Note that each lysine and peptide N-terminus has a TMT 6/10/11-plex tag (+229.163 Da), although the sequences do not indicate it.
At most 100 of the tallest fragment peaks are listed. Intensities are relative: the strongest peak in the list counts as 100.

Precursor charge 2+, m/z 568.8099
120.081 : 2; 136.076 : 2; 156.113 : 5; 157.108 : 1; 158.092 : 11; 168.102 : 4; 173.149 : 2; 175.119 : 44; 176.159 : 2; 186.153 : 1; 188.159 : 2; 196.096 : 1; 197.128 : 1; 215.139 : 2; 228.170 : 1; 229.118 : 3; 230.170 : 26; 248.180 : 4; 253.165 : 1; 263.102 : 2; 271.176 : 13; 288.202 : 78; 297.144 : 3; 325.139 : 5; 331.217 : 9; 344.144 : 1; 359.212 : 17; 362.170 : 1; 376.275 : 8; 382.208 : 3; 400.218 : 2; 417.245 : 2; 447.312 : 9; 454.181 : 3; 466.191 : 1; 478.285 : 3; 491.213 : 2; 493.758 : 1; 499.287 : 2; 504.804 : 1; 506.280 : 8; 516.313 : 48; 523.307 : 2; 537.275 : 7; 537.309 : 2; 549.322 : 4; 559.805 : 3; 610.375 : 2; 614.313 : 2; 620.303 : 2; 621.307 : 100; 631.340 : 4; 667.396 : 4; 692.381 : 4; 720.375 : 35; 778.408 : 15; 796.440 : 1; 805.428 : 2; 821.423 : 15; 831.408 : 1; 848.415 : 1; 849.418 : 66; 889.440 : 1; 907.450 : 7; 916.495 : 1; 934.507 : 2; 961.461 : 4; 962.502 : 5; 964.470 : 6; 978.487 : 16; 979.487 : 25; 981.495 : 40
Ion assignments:
175.119 y1 +R
288.202 y2 +L
417.245 y3 +E
516.313 y4 +V
631.340 y5 +D
778.408 y6 +F
359.212 b1 +E
506.280 b2 +F
621.307 b3 +D
720.375 b4 +V
849.418 b5 +E
962.502 b6 +L
157.108 y1-H2O
158.092 y1-NH3
271.176 y2-NH3
400.218 y3-NH3
499.287 y4-NH3
614.313 y5-NH3
831.408 b5-H2O
331.217 a1
478.285 a2
692.381 a4
821.423 a5
934.507 a6
559.805 precursor-H2O²⁺
229.118 internal-VE
263.102 internal-FD
344.144 internal-DVE
362.170 internal-FDV
491.213 internal-FDVE
120.081 imm(F)
230.170 intact tag
Best candidate: EFDVELR
Confidence in the match: almost certain, 99%
Modifications: only the fixed ones; Chemical formula: C48[13C]4H82N11[15N]O16; Bond coverage: 6 of 6; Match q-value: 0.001; Protein match: Cytochrome b5-related protein (Dmel\CG17928, Q9VJI1); Residues: 404-410; Precursor neutral mass: 1135.605 Da; Order taken from the database: none

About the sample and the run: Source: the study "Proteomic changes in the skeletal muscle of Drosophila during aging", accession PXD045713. Sample species: Drosophila melanogaster. Proteins were subjected to digestion with trypsin. The mass spectrometer used was Orbitrap Fusion, with HCD as the fragmentation method.